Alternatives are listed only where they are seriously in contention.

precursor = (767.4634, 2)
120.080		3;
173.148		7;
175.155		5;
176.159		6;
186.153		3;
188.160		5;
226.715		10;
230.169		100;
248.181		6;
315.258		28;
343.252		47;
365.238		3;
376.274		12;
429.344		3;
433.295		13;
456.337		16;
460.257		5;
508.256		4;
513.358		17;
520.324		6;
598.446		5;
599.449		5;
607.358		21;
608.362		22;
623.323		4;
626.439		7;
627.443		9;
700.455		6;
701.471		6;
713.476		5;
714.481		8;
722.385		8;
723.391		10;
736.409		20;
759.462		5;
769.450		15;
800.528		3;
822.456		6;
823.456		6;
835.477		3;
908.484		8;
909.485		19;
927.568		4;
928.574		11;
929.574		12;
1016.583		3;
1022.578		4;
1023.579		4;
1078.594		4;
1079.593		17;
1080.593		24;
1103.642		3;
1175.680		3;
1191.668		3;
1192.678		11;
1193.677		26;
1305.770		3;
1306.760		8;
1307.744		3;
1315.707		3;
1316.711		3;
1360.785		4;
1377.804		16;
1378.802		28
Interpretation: (tmt)-IIGISVDSSGK(tmt) - 99%
Modifications: a TMT 6/10/11-plex tag on the N-terminus and a TMT 6/10/11-plex tag on K11; Molecular formula: C62[13C]8H122N14[15N]2O21; Calculated monoisotopic mass: 1532.9180 Da; Precursor mass error: -3.7 ppm; Share of listed intensity explained: 44%; Order not fixed by the main ion series: none
Peak assignments:
120.080		3 ?;
173.148		7 ?;
175.155		5 ?;
176.159		6 ?;
186.153		3 ?;
188.160		5 ?;
226.715		10 ?;
230.169		100 tag ion;
248.181		6 ?;
315.258		28 a1;
343.252		47 b1;
365.238		3 ?;
376.274		12 y1;
429.344		3 ?;
433.295		13 y2;
456.337		16 b2;
460.257		5 ?;
508.256		4 ?;
513.358		17 b3;
520.324		6 y3;
598.446		5 a4;
599.449		5 ?;
607.358		21 y4;
608.362		22 ?;
623.323		4 ?;
626.439		7 b4;
627.443		9 ?;
700.455		6 ?;
701.471		6 ?;
713.476		5 b5;
714.481		8 ?;
722.385		8 y5;
723.391		10 ?;
736.409		20 ?;
759.462		5 ?;
769.450		15 ?;
800.528		3 ?;
822.456		6 ?;
823.456		6 ?;
835.477		3 ?;
908.484		8 y7;
909.485		19 ?;
927.568		4 b7;
928.574		11 ?;
929.574		12 ?;
1016.583		3 ?;
1022.578		4 ?;
1023.579		4 ?;
1078.594		4 y9;
1079.593		17 ?;
1080.593		24 ?;
1103.642		3 ?;
1175.680		3 ?;
1191.668		3 y10;
1192.678		11 ?;
1193.677		26 ?;
1305.770		3 ?;
1306.760		8 ?;
1307.744		3 ?;
1315.707		3 ?;
1316.711		3 ?;
1360.785		4 ?;
1377.804		16 ?;
1378.802		28 ?

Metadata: Organism of origin: Arabidopsis thaliana. The proteins underwent trypsin digestion. Tandem mass spectra were obtained on Q Exactive by means of HCD fragmentation.